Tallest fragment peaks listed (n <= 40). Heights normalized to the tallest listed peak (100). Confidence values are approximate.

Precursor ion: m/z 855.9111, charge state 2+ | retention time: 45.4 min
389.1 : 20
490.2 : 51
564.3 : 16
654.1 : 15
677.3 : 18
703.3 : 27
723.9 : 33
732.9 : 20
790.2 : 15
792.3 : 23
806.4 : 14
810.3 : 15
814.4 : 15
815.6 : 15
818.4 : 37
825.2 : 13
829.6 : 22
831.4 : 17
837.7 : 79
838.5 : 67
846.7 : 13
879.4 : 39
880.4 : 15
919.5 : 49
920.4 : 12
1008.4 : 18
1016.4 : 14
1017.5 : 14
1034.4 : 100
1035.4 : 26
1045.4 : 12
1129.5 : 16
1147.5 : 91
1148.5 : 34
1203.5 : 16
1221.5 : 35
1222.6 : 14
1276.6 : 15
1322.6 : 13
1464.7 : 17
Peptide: VFSTELDTDNVTNQK
Confidence: very high, 99%
PTMs: none; Theoretical neutral mass: 1709.8108 Da; Mass error: -1.8 ppm; Backbone bonds with an ion: 10 of 14; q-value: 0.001; Observed mass: 1709.808 Da; Order not fixed by the main ion series: S3-T4, N10-V11, N13-K15
Matched peaks:
mz,ion
389.1,y3
490.2,y4
703.3,y6
818.4,y7
919.5,y8
1034.4,y9
1147.5,y10
1276.6,y11
1464.7,y13
732.9,y13²⁺
806.4,y14²⁺
564.3,b5
677.3,b6
792.3,b7
1008.4,b9
1221.5,b11
1322.6,b12
1016.4,y9-H2O
1017.5,y9-NH3
1129.5,y10-H2O
723.9,y13-H2O²⁺
1203.5,b11-H2O
846.7,parent-H2O²⁺
920.4,y8 M+1
1035.4,y9 M+1
1148.5,y10 M+1
1222.6,b11 M+1

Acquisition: Enzyme used for proteolysis: trypsin. Spectra from LTQ Orbitrap Velos, fragmentation method CID. MS2 resolution: low (0.5 m/z tolerance).